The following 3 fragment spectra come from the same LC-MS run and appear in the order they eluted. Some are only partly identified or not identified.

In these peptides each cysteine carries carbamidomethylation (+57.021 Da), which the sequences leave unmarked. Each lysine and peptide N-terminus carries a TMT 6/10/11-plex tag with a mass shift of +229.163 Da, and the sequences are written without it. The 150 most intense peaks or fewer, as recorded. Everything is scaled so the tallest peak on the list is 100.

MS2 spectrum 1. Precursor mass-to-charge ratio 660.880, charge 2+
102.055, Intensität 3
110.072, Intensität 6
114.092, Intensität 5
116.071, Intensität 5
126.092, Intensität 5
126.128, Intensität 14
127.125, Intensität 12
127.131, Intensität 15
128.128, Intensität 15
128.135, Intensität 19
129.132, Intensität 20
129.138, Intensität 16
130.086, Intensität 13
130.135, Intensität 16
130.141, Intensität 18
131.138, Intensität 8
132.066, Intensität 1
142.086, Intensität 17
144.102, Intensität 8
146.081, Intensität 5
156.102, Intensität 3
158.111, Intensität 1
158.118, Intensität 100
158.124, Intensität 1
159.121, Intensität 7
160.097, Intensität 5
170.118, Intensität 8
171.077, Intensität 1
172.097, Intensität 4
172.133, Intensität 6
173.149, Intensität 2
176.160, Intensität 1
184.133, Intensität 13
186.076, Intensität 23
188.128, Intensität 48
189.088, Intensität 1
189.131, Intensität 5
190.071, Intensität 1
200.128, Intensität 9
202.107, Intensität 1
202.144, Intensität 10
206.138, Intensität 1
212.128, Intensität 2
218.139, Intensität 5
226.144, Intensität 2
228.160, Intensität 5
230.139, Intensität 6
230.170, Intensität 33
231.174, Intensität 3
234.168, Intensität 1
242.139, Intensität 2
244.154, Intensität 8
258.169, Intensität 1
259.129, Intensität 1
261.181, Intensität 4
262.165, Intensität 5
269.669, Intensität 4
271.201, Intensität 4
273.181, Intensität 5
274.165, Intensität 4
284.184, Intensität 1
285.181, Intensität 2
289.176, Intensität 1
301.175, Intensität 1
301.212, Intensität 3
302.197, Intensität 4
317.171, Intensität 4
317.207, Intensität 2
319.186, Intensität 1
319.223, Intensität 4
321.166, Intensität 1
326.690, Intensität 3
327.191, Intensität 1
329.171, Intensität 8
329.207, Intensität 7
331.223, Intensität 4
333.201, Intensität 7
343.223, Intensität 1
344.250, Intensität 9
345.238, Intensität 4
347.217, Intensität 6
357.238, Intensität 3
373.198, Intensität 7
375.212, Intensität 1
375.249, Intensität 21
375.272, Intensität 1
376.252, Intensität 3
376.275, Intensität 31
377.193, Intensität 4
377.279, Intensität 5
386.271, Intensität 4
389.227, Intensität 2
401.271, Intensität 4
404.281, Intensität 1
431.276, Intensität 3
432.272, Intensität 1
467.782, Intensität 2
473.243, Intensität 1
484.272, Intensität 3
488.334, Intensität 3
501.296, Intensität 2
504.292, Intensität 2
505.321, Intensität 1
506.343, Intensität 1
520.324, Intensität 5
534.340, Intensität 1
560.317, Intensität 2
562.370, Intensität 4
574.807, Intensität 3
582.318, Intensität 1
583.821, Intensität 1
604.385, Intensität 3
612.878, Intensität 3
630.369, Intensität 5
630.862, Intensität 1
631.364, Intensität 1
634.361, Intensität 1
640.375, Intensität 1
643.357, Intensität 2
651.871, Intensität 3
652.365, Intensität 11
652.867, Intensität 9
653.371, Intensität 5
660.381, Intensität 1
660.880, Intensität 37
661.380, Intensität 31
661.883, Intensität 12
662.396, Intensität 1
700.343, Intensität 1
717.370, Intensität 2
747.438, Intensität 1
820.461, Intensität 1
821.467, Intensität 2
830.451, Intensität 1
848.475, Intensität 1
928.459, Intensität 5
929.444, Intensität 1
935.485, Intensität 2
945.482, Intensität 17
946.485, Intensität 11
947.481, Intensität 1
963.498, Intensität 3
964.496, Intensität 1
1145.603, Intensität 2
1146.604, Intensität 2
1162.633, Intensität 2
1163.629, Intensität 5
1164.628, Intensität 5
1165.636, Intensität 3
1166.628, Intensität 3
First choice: RDSELDK
Confidence: uncertain, 60%
Lower-ranked matches: none
Identified fragments: 660.880 (prec^2+) | 230.170 (tag ion) | 376.275 (y1) | 661.380 (prec^2+ iso1) | 129.132 (reporter) | 128.135 (reporter) | 130.141 (reporter) | 945.482 (b6) | 129.138 (reporter) | 130.135 (reporter) | 127.131 (reporter) | 128.128 (reporter) | 126.128 (reporter) | 661.883 (prec^2+ iso2) | 127.125 (reporter) | 946.485 (b6 iso1) | 652.365 (prec-17^2+) | 652.867 (prec-17^2+ iso1) | 131.138 (reporter) | 377.279 (y1 iso1) | 653.371 (prec-17^2+ iso2) | 928.459 (b6-17) | 386.271 (b1) | 484.272 (b2-17) | 604.385 (y3) | 651.871 (prec-18^2+) | 231.174 (tag ion iso1) | 102.055 (E immonium) | 501.296 (b2) | 717.370 (b4) | 821.467 (y5 iso1) | 935.485 (y6) | 947.481 (b6 iso2) | 820.461 (y5) | 473.243 (b6^2+) | 830.451 (b5) | 700.343 (b4-17)

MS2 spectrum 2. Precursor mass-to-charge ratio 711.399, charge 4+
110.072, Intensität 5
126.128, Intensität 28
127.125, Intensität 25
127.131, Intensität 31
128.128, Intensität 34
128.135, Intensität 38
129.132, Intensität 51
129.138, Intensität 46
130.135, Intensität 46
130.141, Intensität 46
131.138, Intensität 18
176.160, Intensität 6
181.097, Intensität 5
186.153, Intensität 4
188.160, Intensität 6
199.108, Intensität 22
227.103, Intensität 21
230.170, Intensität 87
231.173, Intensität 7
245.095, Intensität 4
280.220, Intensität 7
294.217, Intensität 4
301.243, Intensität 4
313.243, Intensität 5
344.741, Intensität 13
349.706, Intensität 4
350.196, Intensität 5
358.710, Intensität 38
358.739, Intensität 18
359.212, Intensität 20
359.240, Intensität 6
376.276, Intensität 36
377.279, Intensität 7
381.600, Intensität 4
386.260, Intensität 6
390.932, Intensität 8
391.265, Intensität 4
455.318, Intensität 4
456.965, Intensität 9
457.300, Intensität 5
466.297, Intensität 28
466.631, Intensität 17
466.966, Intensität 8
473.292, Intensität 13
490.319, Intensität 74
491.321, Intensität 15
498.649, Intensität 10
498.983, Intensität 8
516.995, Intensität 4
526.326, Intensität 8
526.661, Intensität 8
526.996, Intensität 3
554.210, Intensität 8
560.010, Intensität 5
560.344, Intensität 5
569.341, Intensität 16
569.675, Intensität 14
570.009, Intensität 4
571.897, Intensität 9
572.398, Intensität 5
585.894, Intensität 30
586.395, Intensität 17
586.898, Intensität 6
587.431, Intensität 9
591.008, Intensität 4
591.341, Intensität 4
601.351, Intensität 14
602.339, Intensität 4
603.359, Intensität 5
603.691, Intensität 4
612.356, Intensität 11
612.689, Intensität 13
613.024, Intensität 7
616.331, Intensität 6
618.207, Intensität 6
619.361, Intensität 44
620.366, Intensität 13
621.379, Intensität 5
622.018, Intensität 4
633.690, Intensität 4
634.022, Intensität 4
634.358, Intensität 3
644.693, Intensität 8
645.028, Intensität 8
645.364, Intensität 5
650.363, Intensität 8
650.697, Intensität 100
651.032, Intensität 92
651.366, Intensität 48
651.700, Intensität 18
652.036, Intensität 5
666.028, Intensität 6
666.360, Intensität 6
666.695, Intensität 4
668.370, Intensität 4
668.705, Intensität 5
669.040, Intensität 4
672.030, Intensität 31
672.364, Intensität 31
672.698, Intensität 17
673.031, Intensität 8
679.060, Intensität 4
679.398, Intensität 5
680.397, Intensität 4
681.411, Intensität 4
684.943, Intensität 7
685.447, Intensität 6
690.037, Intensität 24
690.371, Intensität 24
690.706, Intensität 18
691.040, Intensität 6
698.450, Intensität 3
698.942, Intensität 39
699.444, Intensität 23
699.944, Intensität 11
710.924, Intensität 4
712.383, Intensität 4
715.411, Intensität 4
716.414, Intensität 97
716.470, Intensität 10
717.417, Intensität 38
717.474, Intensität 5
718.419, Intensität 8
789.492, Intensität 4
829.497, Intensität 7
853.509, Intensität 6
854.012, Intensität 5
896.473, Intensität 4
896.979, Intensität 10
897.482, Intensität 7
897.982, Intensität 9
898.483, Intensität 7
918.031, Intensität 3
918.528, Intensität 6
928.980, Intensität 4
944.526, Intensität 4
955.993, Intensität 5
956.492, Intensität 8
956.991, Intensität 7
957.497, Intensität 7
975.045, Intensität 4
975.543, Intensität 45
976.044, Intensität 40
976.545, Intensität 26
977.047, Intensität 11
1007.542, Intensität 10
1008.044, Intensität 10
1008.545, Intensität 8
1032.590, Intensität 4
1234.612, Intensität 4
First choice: KEPKPEPM(+15.99)EEDLPENK
Confidence: secure, 99%
Lower-ranked matches: none
Backbone bonds with an ion: 11 of 15
Identified fragments: 716.414 (y4) | 230.170 (tag ion) | 490.319 (y2) | 129.132 (reporter) | 130.135 (reporter) | 130.141 (reporter) | 129.138 (reporter) | 619.361 (y3) | 698.942 (b6^2+) | 358.710 (y4^2+) | 717.417 (y4 iso1) | 128.135 (reporter) | 376.276 (y1) | 128.128 (reporter) | 672.030 (b11^3+) | 672.364 (b11^3+ iso1) | 127.131 (reporter) | 585.894 (b4^2+) | 126.128 (reporter) | 466.297 (b6^3+) | 127.125 (reporter) | 699.444 (b6^2+ iso1) | 199.108 (int. EP-28) | 227.103 (int. EP) | 359.212 (y4^2+ iso1) | 131.138 (reporter) | 358.739 (b2^2+) | 586.395 (b4^2+ iso1) | 672.698 (b11^3+ iso2) | 466.631 (b6^3+ iso1) | 491.321 (y2 iso1) | 601.351 (y3-18) | 620.366 (y3 iso1) | 473.292 (y2-17) | 699.944 (b6^2+ iso2) | 1007.542 (b11^2+) | 498.649 (b7^3+) | 716.470 (b2) | 1008.044 (b11^2+ iso1) | 587.431 (b1) | 673.031 (b11^3+ iso3) | 466.966 (b6^3+ iso2) | 498.983 (b7^3+ iso1) | 390.932 (b4^3+) | 718.419 (y4 iso2) | 1008.545 (b11^2+ iso2) | 231.173 (tag ion iso1) | 829.497 (y5) | 377.279 (y1 iso1) | 618.207 (int. PM(+15.99)EED) | 359.240 (b2^2+ iso1) | 586.898 (b4^2+ iso2) | 350.196 (y4-17^2+) | 717.474 (b2 iso1) | 633.690 (b10^3+) | 602.339 (y3-17) | 349.706 (y4-18^2+) | 634.022 (b10^3+ iso1) | 391.265 (b4^3+ iso1) | 245.095 (int. PM(+15.99)) | 681.411 (int. EPKP) | 944.526 (y6) | 455.318 (int. PK) | 294.217 (b1^2+) | 634.358 (b10^3+ iso2)

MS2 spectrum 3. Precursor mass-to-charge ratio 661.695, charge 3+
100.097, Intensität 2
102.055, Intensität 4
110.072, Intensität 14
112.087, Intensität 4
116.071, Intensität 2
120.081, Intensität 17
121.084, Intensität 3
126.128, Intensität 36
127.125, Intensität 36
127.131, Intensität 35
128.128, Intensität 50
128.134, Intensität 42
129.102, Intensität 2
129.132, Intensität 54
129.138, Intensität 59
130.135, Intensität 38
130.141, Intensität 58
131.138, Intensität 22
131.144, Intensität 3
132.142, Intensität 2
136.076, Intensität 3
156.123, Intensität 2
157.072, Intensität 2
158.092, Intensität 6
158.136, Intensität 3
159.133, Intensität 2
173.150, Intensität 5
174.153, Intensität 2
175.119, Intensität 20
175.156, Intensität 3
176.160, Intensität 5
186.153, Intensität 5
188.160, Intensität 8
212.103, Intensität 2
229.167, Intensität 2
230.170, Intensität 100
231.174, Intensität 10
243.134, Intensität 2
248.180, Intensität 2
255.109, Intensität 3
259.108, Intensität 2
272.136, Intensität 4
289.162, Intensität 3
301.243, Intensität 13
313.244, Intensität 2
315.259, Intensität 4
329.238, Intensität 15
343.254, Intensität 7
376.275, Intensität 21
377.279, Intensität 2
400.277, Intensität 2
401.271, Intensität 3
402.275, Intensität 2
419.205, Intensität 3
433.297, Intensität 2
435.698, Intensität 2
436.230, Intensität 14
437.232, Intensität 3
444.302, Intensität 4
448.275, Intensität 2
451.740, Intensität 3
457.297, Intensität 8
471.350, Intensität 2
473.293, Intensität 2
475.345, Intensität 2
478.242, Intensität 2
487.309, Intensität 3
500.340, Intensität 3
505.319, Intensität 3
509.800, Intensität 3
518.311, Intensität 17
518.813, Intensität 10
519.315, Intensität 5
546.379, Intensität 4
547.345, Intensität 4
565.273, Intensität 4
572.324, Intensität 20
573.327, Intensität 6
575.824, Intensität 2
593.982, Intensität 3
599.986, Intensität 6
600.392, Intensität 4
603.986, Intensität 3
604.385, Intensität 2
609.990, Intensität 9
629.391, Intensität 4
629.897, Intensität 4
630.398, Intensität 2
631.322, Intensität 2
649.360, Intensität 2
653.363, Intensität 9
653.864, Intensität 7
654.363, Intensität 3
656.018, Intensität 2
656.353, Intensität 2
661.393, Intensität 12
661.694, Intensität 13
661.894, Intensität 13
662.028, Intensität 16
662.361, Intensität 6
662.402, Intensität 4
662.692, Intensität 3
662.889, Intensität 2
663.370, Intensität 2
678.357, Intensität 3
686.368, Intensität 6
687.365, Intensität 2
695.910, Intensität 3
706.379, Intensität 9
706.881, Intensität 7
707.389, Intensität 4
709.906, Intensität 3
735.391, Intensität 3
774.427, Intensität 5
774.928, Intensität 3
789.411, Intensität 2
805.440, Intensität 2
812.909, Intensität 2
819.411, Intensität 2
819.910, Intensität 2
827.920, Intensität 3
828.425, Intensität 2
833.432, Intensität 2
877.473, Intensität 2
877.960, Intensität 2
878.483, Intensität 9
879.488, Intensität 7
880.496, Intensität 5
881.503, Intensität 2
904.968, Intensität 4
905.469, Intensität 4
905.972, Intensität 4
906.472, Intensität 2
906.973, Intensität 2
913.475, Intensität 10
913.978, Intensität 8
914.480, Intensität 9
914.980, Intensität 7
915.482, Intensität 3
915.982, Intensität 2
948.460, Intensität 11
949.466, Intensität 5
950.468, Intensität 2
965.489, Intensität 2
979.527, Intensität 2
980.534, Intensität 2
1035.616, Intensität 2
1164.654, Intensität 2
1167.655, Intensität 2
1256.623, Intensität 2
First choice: VQDNFDKIEFNR
Confidence: secure, 99%
Lower-ranked matches: none
Backbone bonds with an ion: 11 of 11
Identified fragments: 230.170 (tag ion) | 129.138 (reporter) | 130.141 (reporter) | 129.132 (reporter) | 128.128 (reporter) | 128.134 (reporter) | 130.135 (reporter) | 127.125 (reporter) | 126.128 (reporter) | 127.131 (reporter) | 131.138 (reporter) | 572.324 (b3) | 175.119 (y1) | 518.311 (y6^2+) | 120.081 (F immonium) | 662.028 (prec^3+ iso1) | 329.238 (b1) | 436.230 (y3) | 661.694 (prec^3+) | 301.243 (a1) | 948.460 (b6) | 518.813 (y6^2+ iso1) | 231.174 (tag ion iso1) | 653.363 (b7^2+) | 706.379 (y9^2+) | 457.297 (b2) | 653.864 (b7^2+ iso1) | 706.881 (y9^2+ iso1) | 662.361 (prec^3+ iso2) | 158.092 (y1-17) | 686.368 (b4) | 573.327 (b3 iso1) | 949.466 (b6 iso1) | 519.315 (y6^2+ iso2) | 774.427 (b9^2+) | 272.136 (y2-17) | 565.273 (y4) | 707.389 (y9^2+ iso2) | 600.392 (int. KIE) | 112.087 (R-17 immonium) | 102.055 (E immonium) | 662.692 (prec^3+ iso3) | 709.906 (b8^2+) | 774.928 (b9^2+ iso1) | 419.205 (y3-17) | 654.363 (b7^2+ iso2) | 121.084 (F immonium iso1) | 509.800 (y6-17^2+) | 437.232 (y3 iso1) | 131.144 (reporter) | 827.920 (y11^2+) | 678.357 (y5) | 289.162 (y2) | 656.353 (prec-17^3+ iso1) | 575.824 (y7^2+) | 649.360 (y8^2+) | 132.142 (reporter iso1) | 1035.616 (y6) | 819.411 (y11-17^2+) | 833.432 (b5) | 656.018 (prec-17^3+) | 950.468 (b6 iso2) | 819.910 (y11-17^2+ iso1) | 687.365 (b4 iso1) | 805.440 (a5) | 828.425 (y11^2+ iso1)

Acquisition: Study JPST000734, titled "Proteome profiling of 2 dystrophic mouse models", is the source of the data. Sample origin: Mus musculus. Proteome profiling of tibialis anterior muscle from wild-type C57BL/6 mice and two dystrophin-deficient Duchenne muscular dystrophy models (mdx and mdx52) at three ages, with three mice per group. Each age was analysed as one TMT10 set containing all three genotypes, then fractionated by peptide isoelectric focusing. Conditions of this sample: strain: C57BL/6 background; material: tibialis anterior muscle; health: mixed: healthy and Duchenne muscular dystrophy models; multiplexed genotypes: wild type, mdx, mdx52 (3 mice each); fraction: IEF fraction 53. The proteins underwent trypsin digestion. Instrument: Q Exactive, HCD.